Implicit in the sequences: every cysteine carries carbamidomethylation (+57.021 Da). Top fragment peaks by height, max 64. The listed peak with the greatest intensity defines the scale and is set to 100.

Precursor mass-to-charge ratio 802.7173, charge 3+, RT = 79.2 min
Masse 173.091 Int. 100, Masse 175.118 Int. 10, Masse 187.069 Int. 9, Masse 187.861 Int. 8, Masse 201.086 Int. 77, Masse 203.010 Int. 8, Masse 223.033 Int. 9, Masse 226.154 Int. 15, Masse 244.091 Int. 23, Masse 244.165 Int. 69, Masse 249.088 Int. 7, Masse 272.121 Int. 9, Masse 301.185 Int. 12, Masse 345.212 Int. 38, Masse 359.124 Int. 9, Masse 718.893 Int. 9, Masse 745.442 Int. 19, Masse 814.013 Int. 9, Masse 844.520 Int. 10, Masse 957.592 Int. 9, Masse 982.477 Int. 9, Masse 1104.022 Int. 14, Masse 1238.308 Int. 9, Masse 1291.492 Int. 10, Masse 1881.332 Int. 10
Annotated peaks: 244.17: y2 +PK | 345.21: y3 +T | 745.44: y7 | 957.59: y9 +LV | 201.09: b2 +AE | 272.12: b3 +A | 226.15: y2-H2O | 173.09: a2 | 187.07: internal DA | 244.09: internal AGD
Putative peptide: AEAGDADAYDHEGFLVSTLVTPK
Confidence: fairly confident
PTMs: none
Formula: C106H160N26O38
Bonds covered: 6 of 22
From protein: Putative octaheme cytochrome c (NITMOv2_1281, A0A0K2GA08)
Protein's organism: Nitrospira moscoviensis

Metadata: The sample derives from Nitrospira moscoviensis. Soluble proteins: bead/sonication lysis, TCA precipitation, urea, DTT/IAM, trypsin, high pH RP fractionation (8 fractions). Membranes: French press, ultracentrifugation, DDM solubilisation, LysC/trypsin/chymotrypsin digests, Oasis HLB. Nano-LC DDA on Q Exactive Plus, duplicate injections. Recorded for this sample: run type: fraction series; strain: M-1; genome: NZ_CP011801.1; material: cells; medium: NOB mineral salts medium with nitrite; setting: membrane bioreactor, steady state; extract: soluble protein fraction, high pH reversed-phase fractionated; fraction: high pH fraction 4. The protease here was trypsin.